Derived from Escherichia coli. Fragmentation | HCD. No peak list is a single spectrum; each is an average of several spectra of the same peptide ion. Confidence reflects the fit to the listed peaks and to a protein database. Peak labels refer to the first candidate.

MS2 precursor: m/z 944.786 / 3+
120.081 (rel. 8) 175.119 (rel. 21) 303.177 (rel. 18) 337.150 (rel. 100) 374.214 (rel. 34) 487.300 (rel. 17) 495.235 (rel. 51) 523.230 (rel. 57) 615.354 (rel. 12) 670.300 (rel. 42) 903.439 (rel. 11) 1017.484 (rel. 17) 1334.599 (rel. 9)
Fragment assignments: Imm-F at 120.08 | y1 at 175.12 | y2 at 303.18 | b3 at 337.15 | y3 at 374.21 | y4 at 487.30 | a4 at 495.24 | b4 at 523.23 | y5 at 615.35 | b5 at 670.30 | y7 at 903.44 | y8 at 1017.48 | y11 at 1334.60
Peptide matches:
1. Q[Gln->pyro-Glu]PQWFILDLLTC[Carbamidomethyl]TSENC[Carbamidomethyl]QQLAQR - 0.99
Modifications: cyclisation to pyroglutamate on Q1, carbamidomethylation on C12 and carbamidomethylation on C17; Matched intensity: 100%; Backbone bonds with an ion: 11 of 22; Order not fixed by the main ion series: Q1-Q3, I6-C12, T13-E15, C17-Q18